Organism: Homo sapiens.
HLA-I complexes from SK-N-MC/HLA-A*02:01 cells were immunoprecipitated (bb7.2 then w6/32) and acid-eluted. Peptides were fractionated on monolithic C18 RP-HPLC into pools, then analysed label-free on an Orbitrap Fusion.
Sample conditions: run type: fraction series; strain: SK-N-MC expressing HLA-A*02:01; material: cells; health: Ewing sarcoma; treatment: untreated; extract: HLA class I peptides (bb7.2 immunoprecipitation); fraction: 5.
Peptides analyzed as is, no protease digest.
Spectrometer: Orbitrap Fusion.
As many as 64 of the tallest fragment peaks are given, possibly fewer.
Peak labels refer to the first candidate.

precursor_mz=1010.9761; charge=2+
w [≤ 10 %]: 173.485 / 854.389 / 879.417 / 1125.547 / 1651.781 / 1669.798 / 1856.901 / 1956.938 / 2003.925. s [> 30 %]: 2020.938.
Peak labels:
854.389  b8
1125.547  b11 +ATV
1669.798  b16
1651.781  b16-18
2020.938  prec
Sequences that fit:
  HYRGPAGDATVASEKESVM(ox)	60%
  another sequence or form	40%
Neutral mass: 2019.938 Da